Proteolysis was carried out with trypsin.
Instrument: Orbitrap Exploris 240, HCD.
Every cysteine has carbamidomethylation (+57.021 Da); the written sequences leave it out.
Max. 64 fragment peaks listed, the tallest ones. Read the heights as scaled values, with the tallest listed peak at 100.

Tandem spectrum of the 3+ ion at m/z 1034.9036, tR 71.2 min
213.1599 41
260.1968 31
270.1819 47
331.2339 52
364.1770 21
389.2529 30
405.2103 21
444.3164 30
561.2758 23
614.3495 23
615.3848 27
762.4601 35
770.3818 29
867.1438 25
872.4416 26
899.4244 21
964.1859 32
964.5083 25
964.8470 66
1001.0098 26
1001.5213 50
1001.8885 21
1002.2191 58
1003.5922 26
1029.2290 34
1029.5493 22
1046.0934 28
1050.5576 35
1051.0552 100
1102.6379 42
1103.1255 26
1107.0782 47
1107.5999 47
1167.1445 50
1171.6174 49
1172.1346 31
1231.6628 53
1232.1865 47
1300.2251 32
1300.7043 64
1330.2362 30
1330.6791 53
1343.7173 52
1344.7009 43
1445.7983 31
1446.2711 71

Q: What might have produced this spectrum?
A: VLGFSHEEIISMLRMVSAVLQFGNIALK, 99%

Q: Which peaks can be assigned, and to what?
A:
b2 213.1599
y2 260.1968
b3 270.1819
y3 331.2339
LGFS internal 405.2103
y4 444.3164
y6 615.3848
y7 762.4601
b7 770.3818
b15^2+ 872.4416
b8 899.4244
y26^3+ 964.1859
b18^2+ 1001.0098
y9 1003.5922
p-NH3^3+ 1029.2290
y19^2+ 1046.0934
b19^2+ 1050.5576
y20^2+ 1102.6379
b20^2+ 1107.0782
b10-H2O 1107.5999
y21^2+ 1167.1445
y22^2+ 1231.6628
y23^2+ 1300.2251
y24^2+ 1343.7173
y26^2+ 1445.7983